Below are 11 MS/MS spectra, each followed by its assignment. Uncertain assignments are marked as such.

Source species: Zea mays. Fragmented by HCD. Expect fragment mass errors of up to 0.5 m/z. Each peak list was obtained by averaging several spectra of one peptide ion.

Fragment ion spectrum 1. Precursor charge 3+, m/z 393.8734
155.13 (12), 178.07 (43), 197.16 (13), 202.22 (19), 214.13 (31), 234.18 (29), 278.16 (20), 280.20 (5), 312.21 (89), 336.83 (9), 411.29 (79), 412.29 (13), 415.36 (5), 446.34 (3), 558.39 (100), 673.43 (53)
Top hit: GFGFVNFVHR 90%
Calculated monoisotopic mass: 1178.5985 Da
Explained intensity: 61%
Assignments:
- 558.39: y4
- 312.21: y2
- 411.29: y3
- 234.18: a3
- 412.29: y3 M+1
- 336.83: y5^2

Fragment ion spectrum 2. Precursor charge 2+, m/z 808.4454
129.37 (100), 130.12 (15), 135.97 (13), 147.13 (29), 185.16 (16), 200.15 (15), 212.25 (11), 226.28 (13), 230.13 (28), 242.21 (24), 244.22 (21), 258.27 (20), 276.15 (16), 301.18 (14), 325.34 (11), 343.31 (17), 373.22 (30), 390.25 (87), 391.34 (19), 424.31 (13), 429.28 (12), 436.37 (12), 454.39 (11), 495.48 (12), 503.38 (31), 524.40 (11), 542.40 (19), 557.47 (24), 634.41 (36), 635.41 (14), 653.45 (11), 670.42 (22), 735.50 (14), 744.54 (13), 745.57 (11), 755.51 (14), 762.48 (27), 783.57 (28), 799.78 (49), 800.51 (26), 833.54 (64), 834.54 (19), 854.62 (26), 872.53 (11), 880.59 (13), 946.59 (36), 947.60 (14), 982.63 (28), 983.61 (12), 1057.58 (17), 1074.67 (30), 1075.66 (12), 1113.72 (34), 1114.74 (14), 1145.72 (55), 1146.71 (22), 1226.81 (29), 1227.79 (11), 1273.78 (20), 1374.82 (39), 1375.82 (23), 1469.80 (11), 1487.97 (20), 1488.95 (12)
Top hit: KLTQAQLAQMINEK 99%
Calculated monoisotopic mass: 1614.8763 Da
Explained intensity: 75%
Assignments:
- 390.25: y3
- 833.54: y7
- 1145.72: y10
- 799.78: p-H2O^2
- 1374.82: y12
- 634.41: y5
- 946.59: y8
- 1113.72: b10
- 503.38: y4
- 373.22: y3-NH3
- 1074.67: y9
- 147.13: y1
- 1226.81: b11
- 783.57: b7
- 982.63: b9
- 762.48: y6
- 854.62: b8
- 557.47: b10^2
- 242.21: b2
- 1375.82: y12 M+1
- 670.42: b6
- 1146.71: y10 M+1
- 1487.97: y13
- 258.27: y2-H2O
- 1273.78: y11
- 542.40: b5
- 391.34: y3 M+1
- 834.54: y7 M+1
- 343.31: b3
- 1057.58: y9-NH3
- 276.15: y2
- 635.41: y5 M+1
- 1114.74: b10 M+1
- 947.60: y8 M+1
- 735.50: b13^2 or y13-H2O^2
- 744.54: y13^2 or y6-H2O
- 983.61: b9 M+1
- 1075.66: y9 M+1
- 1488.95: y13 M+1
- 454.39: b4-NH3
- 653.45: b6-NH3
- 524.40: b5-H2O
- 1469.80: b13
- 1227.79: b11 M+1
- 325.34: b3-H2O

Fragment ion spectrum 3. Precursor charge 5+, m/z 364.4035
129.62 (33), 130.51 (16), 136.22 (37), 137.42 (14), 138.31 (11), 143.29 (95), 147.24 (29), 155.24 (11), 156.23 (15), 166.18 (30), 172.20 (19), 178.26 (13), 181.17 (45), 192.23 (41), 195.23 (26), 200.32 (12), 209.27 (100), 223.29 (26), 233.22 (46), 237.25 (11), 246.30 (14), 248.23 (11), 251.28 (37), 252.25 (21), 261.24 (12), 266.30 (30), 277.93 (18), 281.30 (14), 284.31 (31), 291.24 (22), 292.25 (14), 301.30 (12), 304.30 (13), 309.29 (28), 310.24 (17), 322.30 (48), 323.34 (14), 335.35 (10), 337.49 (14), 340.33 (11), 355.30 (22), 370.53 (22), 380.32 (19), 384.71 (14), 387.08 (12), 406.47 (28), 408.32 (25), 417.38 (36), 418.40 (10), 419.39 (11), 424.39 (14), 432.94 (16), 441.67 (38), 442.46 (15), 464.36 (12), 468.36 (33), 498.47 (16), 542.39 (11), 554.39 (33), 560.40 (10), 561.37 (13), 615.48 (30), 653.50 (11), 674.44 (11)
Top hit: GLAHLHTAHNLVHGNVK 90%
Calculated monoisotopic mass: 1816.9809 Da
Explained intensity: 24%
Assignments:
- 209.27: y4^2
- 143.29: a2
- 417.38: y4
- 554.39: y5
- 468.36: b13^3
- 147.24: y1
- 246.30: y2
- 653.50: y6
- 418.40: y4 M+1

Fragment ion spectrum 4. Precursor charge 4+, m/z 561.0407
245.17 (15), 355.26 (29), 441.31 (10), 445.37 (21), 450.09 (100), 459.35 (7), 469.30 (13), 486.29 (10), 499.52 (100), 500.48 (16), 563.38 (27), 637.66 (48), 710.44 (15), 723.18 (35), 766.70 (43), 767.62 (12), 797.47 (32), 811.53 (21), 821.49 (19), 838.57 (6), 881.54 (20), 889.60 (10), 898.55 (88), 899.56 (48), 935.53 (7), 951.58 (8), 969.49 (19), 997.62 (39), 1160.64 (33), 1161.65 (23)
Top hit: FPSHQLSNGLYVSGRPEQPK 99%
Calculated monoisotopic mass: 2240.1338 Da
Explained intensity: 83%
Assignments:
- 450.09: y8^2
- 499.52: y9^2
- 898.55: y8
- 899.56: y8 M+1
- 637.66: y11^2 or y17^3
- 766.70: y14^2
- 997.62: y9
- 723.18: y13^2
- 1160.64: y10
- 797.47: b7
- 355.26: y3-NH3
- 1161.65: y10 M+1
- 811.53: y7
- 881.54: y8-NH3
- 245.17: b2
- 710.44: b6
- 469.30: b4
- 441.31: a4
- 951.58: b9-NH3
- 935.53: b17^2

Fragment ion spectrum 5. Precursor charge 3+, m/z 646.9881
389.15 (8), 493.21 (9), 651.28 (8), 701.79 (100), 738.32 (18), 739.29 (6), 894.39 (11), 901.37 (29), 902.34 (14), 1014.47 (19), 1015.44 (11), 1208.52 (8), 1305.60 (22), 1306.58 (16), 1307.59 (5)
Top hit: FEIFPPGHLYSSAGGGFR 90%
Calculated monoisotopic mass: 1937.9424 Da
Explained intensity: 91%
Assignments:
- 701.79: y14^2
- 901.37: y9
- 1305.60: y13
- 1014.47: y10
- 738.32: y8
- 1306.58: y13 M+1
- 902.34: y9 M+1
- 1015.44: y10 M+1
- 493.21: y5
- 1208.52: y12
- 651.28: y7
- 739.29: y8 M+1

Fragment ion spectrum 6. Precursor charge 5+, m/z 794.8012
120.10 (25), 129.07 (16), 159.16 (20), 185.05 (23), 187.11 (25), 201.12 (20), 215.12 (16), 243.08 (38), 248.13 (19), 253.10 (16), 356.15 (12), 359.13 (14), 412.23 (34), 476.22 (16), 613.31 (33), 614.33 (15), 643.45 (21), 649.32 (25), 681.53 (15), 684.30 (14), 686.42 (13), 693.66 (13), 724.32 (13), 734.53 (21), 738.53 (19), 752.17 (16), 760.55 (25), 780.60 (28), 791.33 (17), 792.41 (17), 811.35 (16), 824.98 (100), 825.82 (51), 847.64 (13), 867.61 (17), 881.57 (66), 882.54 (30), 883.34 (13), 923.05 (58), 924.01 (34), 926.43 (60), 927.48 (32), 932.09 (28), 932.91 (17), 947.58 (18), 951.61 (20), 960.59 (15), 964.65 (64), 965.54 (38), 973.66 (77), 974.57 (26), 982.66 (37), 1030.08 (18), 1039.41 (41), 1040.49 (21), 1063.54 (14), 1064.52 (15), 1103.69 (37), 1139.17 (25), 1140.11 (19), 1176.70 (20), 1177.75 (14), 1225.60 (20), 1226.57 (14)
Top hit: FDFNFHRPLSEEELTTIEALINQWIGNAAHVETK 99%
Calculated monoisotopic mass: 3968.9697 Da
Explained intensity: 48%
Assignments:
- 824.98: b13^2
- 881.57: b14^2
- 964.65: b7 or y26-H2O^3
- 926.43: y9
- 1039.41: y10
- 1103.69: b18^2
- 982.66: b16^2
- 613.31: y5
- 927.48: y9 M+1
- 932.09: b15^2
- 120.10: immonium F
- 760.55: b12^2
- 1139.17: b19^2
- 1040.49: y10 M+1
- 734.53: y13^2
- 159.16: immonium W
- 1225.60: y11
- 248.13: y2
- 947.58: y17^2
- 1030.08: b17-H2O^2
- 129.07: y1-H2O
- 476.22: y4
- 614.33: y5 M+1
- 684.30: y6
- 359.13: y3-H2O
- 1226.57: y11 M+1
- 847.64: y15^2

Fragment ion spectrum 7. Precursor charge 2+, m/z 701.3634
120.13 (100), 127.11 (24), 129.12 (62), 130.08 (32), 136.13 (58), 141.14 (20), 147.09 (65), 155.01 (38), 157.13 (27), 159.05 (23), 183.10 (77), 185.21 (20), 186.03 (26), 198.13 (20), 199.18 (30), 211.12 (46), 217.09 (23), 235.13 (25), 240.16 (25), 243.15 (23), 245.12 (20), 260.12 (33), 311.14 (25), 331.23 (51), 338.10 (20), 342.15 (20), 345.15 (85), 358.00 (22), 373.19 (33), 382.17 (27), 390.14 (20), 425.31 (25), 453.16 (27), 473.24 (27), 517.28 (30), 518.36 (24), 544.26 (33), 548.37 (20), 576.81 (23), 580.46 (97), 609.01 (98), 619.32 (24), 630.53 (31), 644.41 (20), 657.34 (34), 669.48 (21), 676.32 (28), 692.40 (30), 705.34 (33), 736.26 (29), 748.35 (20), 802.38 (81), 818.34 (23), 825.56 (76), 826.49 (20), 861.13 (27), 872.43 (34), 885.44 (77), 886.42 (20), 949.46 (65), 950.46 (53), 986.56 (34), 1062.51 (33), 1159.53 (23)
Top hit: GGAGPIM[Oxidation]GDLWALK 99%
Calculated monoisotopic mass: 1400.7122 Da
Explained intensity: 41%
Assignments:
- 609.01: y11^2
- 580.46: y10^2
- 802.38: y7
- 885.44: b10
- 147.09: y1
- 949.46: y8
- 129.12: y1-H2O
- 331.23: y3
- 657.34: b8
- 260.12: y2
- 1062.51: y9
- 630.53: y5
- 692.40: p-H2O^2
- 517.28: y4
- 453.16: b6
- 186.03: b3
- 425.31: a6
- 159.05: immonium W
- 1159.53: y10
- 243.15: b4 or y2-NH3
- 644.41: y12^2
- 886.42: b10 M+1

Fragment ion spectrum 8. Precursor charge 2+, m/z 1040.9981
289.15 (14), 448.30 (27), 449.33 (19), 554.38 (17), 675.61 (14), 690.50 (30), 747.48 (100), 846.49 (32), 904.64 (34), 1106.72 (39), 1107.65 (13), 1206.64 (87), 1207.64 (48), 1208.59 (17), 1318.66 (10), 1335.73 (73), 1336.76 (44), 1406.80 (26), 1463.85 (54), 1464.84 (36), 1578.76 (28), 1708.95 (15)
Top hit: IIM[Oxidation]EDGAETTTGVGELC[Carbamidomethyl]IR 99%
Calculated monoisotopic mass: 2079.9817 Da
Explained intensity: 77%
Assignments:
- 747.48: y6
- 1206.64: y11
- 1335.73: y12
- 1463.85: y14
- 1207.64: y11 M+1
- 1336.76: y12 M+1
- 1464.84: y14 M+1
- 846.49: y7
- 690.50: y5
- 1578.76: y15
- 448.30: y3
- 1406.80: y13
- 1318.66: y12-NH3

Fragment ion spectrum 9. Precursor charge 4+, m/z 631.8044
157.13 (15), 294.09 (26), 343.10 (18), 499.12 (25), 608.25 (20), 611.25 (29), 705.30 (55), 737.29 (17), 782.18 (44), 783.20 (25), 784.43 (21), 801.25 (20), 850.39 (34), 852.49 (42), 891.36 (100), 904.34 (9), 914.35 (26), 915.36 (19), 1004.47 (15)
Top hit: HHPGSIEAAAIM[Oxidation]EHILEGSSFM[Oxidation]K 60%
Assignments:
- 611.25: b6-H2O
- 294.09: y2
- 914.35: y8
- 801.25: y7
- 915.36: y8 M+1

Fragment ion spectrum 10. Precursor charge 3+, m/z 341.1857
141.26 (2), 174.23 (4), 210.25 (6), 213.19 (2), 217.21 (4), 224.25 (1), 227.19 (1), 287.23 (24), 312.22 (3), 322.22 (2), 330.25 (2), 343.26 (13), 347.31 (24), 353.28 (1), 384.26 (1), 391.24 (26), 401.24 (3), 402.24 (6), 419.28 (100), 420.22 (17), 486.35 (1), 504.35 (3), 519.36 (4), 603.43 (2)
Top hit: FRDVLDTR 90%
Calculated monoisotopic mass: 1020.5352 Da
Explained intensity: 74%
Assignments:
- 419.28: b3
- 391.24: y3
- 287.23: b2-NH3
- 420.22: b3 M+1
- 402.24: b3-NH3
- 210.25: b3^2
- 401.24: b3-H2O
- 504.35: y4
- 603.43: y5

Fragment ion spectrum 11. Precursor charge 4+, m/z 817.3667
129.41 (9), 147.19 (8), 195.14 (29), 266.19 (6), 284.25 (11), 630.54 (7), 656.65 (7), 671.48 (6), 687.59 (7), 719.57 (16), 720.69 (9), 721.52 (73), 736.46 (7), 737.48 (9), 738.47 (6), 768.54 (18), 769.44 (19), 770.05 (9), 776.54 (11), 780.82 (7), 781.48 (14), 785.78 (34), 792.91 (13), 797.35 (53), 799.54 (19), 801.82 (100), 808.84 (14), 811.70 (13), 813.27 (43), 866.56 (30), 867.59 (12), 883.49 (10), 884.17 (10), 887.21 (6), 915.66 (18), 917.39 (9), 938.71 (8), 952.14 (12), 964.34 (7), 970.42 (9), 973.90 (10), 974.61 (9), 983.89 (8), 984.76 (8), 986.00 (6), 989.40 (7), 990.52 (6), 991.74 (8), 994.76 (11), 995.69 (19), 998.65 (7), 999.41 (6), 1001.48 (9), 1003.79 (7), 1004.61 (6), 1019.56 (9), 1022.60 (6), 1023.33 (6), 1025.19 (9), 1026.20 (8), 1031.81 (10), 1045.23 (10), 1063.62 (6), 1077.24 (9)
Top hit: HGTGTTGGM[Oxidation]GQLGEHGGAGM[Oxidation]GGGQFQPAREEHK 99%
Calculated monoisotopic mass: 3265.4378 Da
Explained intensity: 28%
Organism: Zea mays
Assignments:
- 813.27: p-H2O^4
- 866.56: y7
- 195.14: b2
- 769.44: y6
- 915.66: y18^2
- 719.57: b15^2
- 867.59: y7 M+1
- 284.25: y2
- 776.54: b17^2
- 1077.24: y21^2
- 1025.19: y31^3
- 1001.48: b11
- 147.19: y1
- 983.89: y19^2
- 887.21: y17^2
- 1063.62: b24^2
- 266.19: y2-H2O